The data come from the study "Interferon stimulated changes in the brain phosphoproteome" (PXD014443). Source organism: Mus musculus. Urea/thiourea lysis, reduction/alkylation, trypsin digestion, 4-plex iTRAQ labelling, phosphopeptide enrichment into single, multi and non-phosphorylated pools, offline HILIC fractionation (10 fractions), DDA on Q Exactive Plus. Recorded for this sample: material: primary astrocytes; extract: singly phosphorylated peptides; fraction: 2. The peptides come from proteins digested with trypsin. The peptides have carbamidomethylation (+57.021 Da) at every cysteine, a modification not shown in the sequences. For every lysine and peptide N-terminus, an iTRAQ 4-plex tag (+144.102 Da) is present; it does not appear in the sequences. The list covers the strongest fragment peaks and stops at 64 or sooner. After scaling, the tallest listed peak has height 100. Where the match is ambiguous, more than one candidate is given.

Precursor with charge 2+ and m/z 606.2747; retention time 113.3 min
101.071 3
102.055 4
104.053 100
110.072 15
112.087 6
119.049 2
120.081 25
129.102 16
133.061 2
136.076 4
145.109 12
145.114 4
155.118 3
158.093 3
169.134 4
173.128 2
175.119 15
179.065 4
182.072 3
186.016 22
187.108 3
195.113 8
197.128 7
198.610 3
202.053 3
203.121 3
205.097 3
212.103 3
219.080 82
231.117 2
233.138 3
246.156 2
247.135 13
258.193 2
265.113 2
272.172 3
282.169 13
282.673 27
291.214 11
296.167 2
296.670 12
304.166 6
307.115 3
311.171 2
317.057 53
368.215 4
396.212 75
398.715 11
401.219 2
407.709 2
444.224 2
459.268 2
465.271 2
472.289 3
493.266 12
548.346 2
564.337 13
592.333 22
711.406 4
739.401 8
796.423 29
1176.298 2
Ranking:
1) HNPVFGVMS(+79.97) [0.99]
Formula: C48[13C]3H79N13[15N]O16PS
Mass error: +1.7 ppm
Precursor neutral mass: 1210.535 Da
What each peak is:
104.053 → immonium M
110.072 → immonium H
120.081 → immonium F
145.109 → tag ion
169.134 → int. PV-CO
186.016 → y1
197.128 → int. PV
203.121 → int. VM-CO
205.097 → int. FG
212.103 → int. NP
219.080 → y2-H3PO4
231.117 → int. VM
282.169 → b1
296.670 → b4^2+
304.166 → int. VFG
311.171 → int. NPV
317.057 → y2
368.215 → a2
396.212 → b2
398.715 → b6^2+
401.219 → int. PVFG
465.271 → a3
493.266 → b3
564.337 → a4
592.333 → b4
711.406 → a5
739.401 → b5
796.423 → b6